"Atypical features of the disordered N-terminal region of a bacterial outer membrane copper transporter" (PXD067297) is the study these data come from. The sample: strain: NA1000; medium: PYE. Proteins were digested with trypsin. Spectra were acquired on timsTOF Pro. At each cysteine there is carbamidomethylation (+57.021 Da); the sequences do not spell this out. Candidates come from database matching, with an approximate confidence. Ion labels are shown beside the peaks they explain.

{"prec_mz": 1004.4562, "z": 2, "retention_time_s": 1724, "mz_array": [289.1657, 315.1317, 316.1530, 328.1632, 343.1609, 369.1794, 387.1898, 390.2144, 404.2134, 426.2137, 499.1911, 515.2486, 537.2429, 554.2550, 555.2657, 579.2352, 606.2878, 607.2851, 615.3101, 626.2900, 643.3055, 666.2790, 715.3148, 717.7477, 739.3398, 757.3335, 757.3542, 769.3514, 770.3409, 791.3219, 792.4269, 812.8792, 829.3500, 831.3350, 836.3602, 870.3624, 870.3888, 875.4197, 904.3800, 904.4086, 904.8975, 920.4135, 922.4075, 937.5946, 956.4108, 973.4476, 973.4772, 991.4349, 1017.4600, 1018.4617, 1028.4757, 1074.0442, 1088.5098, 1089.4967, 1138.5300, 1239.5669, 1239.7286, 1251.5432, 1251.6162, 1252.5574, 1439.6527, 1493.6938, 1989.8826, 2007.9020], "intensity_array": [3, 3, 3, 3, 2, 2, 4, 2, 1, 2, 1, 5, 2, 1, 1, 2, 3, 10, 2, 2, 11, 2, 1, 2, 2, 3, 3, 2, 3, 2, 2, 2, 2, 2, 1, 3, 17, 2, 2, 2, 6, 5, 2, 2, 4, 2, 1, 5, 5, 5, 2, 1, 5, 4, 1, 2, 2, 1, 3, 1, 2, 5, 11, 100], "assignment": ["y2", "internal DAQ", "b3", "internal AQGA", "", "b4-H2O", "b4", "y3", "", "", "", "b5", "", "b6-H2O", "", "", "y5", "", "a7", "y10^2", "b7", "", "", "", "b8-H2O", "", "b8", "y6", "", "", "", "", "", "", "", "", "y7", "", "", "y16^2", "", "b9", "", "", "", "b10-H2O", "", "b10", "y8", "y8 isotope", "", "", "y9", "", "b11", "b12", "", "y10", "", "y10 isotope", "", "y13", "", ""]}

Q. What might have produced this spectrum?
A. TVDAQGANYAFTYDTTNR (confident)

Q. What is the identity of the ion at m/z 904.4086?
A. The ion y16^2 accounts for m/z 904.4086: the last 16 residues (DAQGANYAFTYDTTNR), charge 2+.

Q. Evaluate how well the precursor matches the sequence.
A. Expected m/z 1004.4558; deviation +0.4 ppm.

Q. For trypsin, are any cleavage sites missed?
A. Missed sites: 0.

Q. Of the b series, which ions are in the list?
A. b3, b4, b5, b7, b8, b9, b10, b11 and b12.